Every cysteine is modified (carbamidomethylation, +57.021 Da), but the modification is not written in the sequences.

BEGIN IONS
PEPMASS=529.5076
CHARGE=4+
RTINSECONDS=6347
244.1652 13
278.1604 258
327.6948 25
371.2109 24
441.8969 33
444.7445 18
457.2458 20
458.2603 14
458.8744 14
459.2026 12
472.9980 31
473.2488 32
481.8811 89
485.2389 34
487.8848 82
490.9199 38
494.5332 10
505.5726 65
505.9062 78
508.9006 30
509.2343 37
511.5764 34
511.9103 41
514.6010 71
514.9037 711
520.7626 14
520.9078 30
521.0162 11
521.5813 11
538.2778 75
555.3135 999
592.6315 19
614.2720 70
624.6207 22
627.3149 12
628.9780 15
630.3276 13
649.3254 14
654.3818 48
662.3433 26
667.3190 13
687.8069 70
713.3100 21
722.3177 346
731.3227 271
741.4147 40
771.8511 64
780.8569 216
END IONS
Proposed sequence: DREFHELQGDFSVPDVPK
Confidence in the match: 0.90
Modified residues: none
Molecular formula: C94H139N25O31
Monoisotopic mass: 2114.0069 Da
Error: -2.6 ppm
Intensity explained: 62%
Cleavages seen: 6 of 17
Precursor neutral mass: 2114.001 Da
Explained peaks:
m/z 244.1652: y2
m/z 278.1604: y5(2+)
m/z 327.6948: y6(2+)
m/z 371.2109: y7(2+)
m/z 444.7445: y8(2+)
m/z 458.2603: y4
m/z 458.8744: b11(3+)
m/z 487.8848: b12(3+)
m/z 520.9078: b13(3+)
m/z 555.3135: y5
m/z 614.2720: b10(2+)
m/z 624.6207: b16(3+)
m/z 654.3818: y6
m/z 687.8069: b11(2+)
m/z 722.3177: b12-18(2+)
m/z 731.3227: b12(2+)
m/z 741.4147: y7
m/z 771.8511: b13-18(2+)
m/z 780.8569: b13(2+)

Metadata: This one is from Mus musculus. Sample details: run type: fraction series; strain: C57BL/6; material: hippocampus; extract: synaptosome fraction; treatment: DSSO cross-linking; fraction: SCX fraction 18. Protease used: trypsin. The peptide ions were fragmented by CID; the mass spectrometer was LTQ Orbitrap Elite.